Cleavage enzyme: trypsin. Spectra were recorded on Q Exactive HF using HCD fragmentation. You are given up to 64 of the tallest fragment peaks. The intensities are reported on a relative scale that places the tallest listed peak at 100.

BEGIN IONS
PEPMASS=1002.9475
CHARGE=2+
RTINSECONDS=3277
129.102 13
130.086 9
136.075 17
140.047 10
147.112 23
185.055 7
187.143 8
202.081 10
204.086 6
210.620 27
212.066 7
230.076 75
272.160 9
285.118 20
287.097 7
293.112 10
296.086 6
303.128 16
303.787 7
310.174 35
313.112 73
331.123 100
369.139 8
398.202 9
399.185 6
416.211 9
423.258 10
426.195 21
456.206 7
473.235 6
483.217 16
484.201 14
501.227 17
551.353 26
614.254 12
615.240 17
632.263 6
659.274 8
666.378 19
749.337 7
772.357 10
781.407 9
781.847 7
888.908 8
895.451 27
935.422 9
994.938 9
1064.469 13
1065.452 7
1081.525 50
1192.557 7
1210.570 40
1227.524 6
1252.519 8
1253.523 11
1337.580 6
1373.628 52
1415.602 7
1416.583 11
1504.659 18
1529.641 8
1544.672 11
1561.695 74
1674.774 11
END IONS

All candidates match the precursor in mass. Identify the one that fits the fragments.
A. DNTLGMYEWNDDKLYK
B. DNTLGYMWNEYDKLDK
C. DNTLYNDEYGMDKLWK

Best fit: A

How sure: secure
Interpreted peaks: b3 331.123, b2 230.076, y12 1561.695, b3-H2O 313.112, y10 1373.628, y8 1081.525, y9 1210.570, y2 310.174, y7 895.451, y4 551.353, y1 147.112, b4-H2O 426.195, y5 666.378, y11 1504.659, b5 501.227, b6-NH3 615.240, imm(Y) 136.075, b5-H2O 483.217, a3 303.128, b5-NH3 484.201, y1-H2O 129.102, b6-H2O 614.254, y12-NH3 1544.672, y13 1674.774, y3 423.258, int YE 293.112, a2 202.081, int TLG 272.160, y1-NH3 130.086, y6 781.407, y9-H2O 1192.557, b2-H2O 212.066, a5 473.235, b6 632.263